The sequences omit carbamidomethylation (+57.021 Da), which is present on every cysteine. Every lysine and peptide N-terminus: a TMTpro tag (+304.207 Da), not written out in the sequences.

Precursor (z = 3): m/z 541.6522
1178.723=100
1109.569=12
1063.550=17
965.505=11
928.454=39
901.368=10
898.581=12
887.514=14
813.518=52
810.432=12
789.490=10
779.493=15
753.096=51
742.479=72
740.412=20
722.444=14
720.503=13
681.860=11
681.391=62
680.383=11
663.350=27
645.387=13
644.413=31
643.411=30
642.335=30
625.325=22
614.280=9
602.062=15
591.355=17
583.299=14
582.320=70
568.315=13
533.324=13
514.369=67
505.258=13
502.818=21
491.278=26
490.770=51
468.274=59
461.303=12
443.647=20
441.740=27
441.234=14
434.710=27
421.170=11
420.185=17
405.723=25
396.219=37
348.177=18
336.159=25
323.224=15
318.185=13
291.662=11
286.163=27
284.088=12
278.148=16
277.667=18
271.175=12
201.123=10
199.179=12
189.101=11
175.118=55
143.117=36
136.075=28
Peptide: YNVEAVELLIR 0.99
Elemental formula: C68[13C]7H124N16[15N]2O21
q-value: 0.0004
Source protein: CCR4-NOT transcription complex subunit 1 (CNOT1, A5YKK6)
Taxon: Homo sapiens
Precursor neutral mass: 1621.935 Da
Order taken from the database: none
Ions assigned: 175.118 (y1 +R); 514.369 (y4 +LLI); 643.411 (y5 +E); 742.479 (y6 +V); 813.518 (y7 +A); 468.274 (b1 +Y); 582.320 (b2 +N); 681.391 (b3 +V); 810.432 (b4 +E); 1109.569 (b7 +AVE); 271.175 (y2-NH3); 136.075 (Y immonium)

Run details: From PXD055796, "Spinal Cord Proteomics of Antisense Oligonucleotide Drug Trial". Sample origin: Homo sapiens. The sample: run type: fraction series; material: spinal cord tissue; extract: high-pH reversed-phase peptide fraction; fraction: 86. The digestion used trypsin. Tandem mass spectra were obtained on Orbitrap Astral by means of HCD fragmentation.